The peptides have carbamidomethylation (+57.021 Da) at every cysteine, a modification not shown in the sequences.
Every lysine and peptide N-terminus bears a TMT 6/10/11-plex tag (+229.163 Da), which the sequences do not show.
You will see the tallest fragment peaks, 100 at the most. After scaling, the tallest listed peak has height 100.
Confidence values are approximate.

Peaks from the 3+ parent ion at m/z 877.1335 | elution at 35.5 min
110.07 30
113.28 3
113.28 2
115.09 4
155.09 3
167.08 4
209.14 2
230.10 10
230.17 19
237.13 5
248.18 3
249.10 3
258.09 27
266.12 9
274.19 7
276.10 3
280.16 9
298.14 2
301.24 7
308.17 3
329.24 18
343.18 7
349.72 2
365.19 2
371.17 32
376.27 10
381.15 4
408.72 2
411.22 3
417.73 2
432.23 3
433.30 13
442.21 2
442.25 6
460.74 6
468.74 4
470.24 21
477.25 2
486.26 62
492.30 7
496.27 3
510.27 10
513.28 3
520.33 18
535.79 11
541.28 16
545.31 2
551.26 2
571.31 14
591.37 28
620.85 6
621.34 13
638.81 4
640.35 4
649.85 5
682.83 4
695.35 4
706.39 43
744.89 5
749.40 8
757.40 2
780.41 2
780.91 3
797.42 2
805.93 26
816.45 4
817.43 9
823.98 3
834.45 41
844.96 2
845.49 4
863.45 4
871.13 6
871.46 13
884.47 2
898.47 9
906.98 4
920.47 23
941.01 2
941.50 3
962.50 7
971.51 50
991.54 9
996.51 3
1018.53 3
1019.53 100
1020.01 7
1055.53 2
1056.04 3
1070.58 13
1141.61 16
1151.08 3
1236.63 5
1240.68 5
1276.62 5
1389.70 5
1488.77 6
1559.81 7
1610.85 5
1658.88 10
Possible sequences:
- VYEQGGGVPCLVAVHQDASGK, 0.99
PTMs: only the fixed ones; Theoretical neutral mass: 2628.3736 Da; Precursor error: +1.9 ppm; Cleavages seen: 19 of 20; Measured neutral mass: 2628.379 Da
Peaks accounted for:
376.27  y1
433.30  y2
520.33  y3
591.37  y4
706.39  y5
834.45  y6
417.73  y6(2+)
971.51  y7
486.26  y7(2+)
1070.58  y8
535.79  y8(2+)
1141.61  y9
571.31  y9(2+)
1240.68  y10
620.85  y10(2+)
757.40  y12(2+)
1610.85  y13
805.93  y13(2+)
1151.08  y20(2+)
329.24  b1
492.30  b2
621.34  b3
749.40  b4
863.45  b6
920.47  b7
1019.53  b8
1276.62  b10
1389.70  b11
1488.77  b12
1559.81  b13
1658.88  b14
898.47  b15(2+)
962.50  b16(2+)
1020.01  b17(2+)
1055.53  b18(2+)
816.45  y6-18
817.43  y6-17
408.72  y6-18(2+)
477.25  y7-18(2+)
797.42  y13-17(2+)
996.51  y18-17(2+)
301.24  a1
991.54  a8
871.13  precursor-18(3+)
871.46  precursor-17(3+)
209.14  VH-28 internal
230.10  PC-28 internal
237.13  VH internal
258.09  PC internal
266.12  HQ internal
308.17  AVH internal
365.19  VHQ internal
371.17  PCL internal
381.15  HQD internal
470.24  VPCL internal
541.28  PCLVA internal
640.35  PCLVAV internal
110.07  imm H
230.17  cleaved tag
1056.04  b18(2+)+i

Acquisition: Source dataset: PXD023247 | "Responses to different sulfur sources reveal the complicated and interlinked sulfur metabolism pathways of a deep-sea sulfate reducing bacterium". Taxon: Oceanidesulfovibrio marinus. Sample conditions: run type: fraction series; strain: CS1; material: cells. Protease used: trypsin. The peptide ions were fragmented by HCD; the mass spectrometer was Q Exactive Plus.